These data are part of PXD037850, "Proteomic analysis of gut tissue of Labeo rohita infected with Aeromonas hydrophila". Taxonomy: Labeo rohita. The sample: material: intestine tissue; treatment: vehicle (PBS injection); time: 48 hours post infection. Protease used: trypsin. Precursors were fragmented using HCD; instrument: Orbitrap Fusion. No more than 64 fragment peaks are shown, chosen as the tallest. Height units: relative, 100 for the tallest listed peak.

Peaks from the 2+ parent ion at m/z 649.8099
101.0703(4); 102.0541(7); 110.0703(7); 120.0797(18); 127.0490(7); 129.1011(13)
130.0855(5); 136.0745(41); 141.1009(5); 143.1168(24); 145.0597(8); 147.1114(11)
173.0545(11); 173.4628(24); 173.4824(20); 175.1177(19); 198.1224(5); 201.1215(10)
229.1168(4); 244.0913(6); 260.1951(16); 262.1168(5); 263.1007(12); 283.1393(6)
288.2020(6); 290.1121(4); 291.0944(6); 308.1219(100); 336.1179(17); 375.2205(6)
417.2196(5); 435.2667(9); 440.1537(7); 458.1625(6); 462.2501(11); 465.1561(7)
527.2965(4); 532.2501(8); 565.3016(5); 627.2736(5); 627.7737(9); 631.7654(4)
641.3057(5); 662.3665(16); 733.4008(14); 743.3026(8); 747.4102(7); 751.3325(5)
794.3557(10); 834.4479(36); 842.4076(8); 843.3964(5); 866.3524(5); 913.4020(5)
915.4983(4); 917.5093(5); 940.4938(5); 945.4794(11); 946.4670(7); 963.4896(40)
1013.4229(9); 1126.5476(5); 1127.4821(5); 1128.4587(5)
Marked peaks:
  308.1219 a2
  136.0745 Y immonium
  963.4896 y9
  834.4479 y8
  336.1179 b2
  662.3665 y6
  260.1951 y2
  733.4008 y7
  129.1011 y1-H2O
  147.1114 y1
  173.0545 b1
  945.4794 y9-H2O
  462.2501 y4
  201.1215 SL internal
  145.0597 a1
  102.0541 E immonium
  465.1561 b3
  946.4670 y9-NH3
  375.2205 y3
  130.0855 y1-NH3
  1126.5476 y10
  229.1168 DI internal
Best hit: (+57.02)-DYETASLSDIK (0.80); or D(+57.02)YETASLSDIK (0.10)
Protein's organism: Labeo rohita; Precursor neutral mass: 1297.605 Da